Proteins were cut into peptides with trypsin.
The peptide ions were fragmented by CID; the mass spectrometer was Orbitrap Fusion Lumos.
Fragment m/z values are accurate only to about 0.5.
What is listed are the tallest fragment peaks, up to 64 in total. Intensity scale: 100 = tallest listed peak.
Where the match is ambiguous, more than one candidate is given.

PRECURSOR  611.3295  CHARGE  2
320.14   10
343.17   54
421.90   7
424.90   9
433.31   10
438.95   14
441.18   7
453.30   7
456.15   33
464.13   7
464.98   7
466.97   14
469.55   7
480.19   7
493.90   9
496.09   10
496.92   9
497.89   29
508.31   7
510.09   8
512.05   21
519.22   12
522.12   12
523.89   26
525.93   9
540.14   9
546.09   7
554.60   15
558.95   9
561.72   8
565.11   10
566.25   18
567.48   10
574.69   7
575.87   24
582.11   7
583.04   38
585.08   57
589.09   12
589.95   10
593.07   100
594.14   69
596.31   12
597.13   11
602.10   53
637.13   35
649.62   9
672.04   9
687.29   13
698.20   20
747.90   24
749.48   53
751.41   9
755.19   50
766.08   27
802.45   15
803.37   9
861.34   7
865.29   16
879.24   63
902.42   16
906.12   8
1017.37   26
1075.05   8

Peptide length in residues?
It contains 11 residues.

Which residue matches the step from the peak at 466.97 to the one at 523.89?
The spacing of 56.92 matches glycine (G), whose residue mass is 57.02.

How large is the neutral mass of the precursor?
Mass (neutral) 1220.644 Da, computed as (m/z − 1.00728) × 2.

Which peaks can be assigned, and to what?
b3 (320.14); y3 (343.17); a4 or y4-NH3 (438.95); y4 (456.15); b4 (466.97); b5 (523.89); y10++ (583.04); y5 (585.08); precursor-H2O++ (602.10); b6 (637.13); y6 (698.20); y7 (755.19); b7 (766.08); b8-H2O (861.34); b8 (879.24); y8 (902.42); y9 (1017.37)

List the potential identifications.
GFDFGIEIPVK (confidence 99%)

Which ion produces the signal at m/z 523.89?
At m/z 523.89 the ion is b5, which denotes the first 5 residues (GFDFG), charge 1+.

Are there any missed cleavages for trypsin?
There are none.